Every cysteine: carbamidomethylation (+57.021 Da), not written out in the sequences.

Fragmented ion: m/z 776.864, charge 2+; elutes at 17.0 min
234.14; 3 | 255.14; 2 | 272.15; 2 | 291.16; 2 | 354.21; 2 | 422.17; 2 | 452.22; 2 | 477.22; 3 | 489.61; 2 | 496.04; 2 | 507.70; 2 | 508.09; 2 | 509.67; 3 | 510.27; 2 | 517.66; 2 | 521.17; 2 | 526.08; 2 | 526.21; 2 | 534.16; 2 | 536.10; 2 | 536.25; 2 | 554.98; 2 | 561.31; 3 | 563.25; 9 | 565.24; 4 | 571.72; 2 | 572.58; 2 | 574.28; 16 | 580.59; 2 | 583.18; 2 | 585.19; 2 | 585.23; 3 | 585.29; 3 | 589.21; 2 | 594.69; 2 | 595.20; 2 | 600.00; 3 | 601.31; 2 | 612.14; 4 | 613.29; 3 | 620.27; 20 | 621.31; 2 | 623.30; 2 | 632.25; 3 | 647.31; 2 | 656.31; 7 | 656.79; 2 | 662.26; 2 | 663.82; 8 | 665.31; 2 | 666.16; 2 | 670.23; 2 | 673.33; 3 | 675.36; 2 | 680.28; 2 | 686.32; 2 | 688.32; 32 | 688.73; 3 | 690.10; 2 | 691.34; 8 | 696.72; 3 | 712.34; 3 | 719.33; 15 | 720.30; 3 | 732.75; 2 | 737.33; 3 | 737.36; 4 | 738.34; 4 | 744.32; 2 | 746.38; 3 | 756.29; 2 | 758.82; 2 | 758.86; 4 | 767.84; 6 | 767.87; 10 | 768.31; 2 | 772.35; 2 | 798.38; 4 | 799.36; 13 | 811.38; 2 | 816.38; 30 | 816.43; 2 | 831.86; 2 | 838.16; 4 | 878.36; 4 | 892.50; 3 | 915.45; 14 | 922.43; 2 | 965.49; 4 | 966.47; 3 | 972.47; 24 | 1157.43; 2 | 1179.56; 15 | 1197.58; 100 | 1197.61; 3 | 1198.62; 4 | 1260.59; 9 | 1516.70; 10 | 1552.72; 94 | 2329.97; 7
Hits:
#1 EPEPQGVQGGPGEGSK [99%]
Formula: C64H101N19O26 | Calculated monoisotopic mass: 1551.7165 Da | Matched intensity: 65% | Bonds covered: 12 of 15 | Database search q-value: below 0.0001 | Neutral mass: 1551.713 Da
Fragment ions: 234.14 = y2, 291.16 = y3, 452.22 = internal PEPQ, 477.22 = y5, 510.27 = internal PQGVQ, 563.25 = b5-H2O, 574.28 = y6, 613.29 = y7-H2O, 620.27 = b6-H2O, 663.82 = y14 2+, 688.32 = y8, 712.34 = y15 2+, 719.33 = b7-H2O, 737.33 = b7, 767.87 = parent-H2O 2+, 799.36 = y9-NH3, 816.38 = y9, 915.45 = y10, 922.43 = b9, 972.47 = y11, 1179.56 = y13-H2O, 1197.58 = y13, 1552.72 = parent

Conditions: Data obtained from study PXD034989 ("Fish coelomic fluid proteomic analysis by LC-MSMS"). The protease here was trypsin. Which instrument? timsTOF Pro.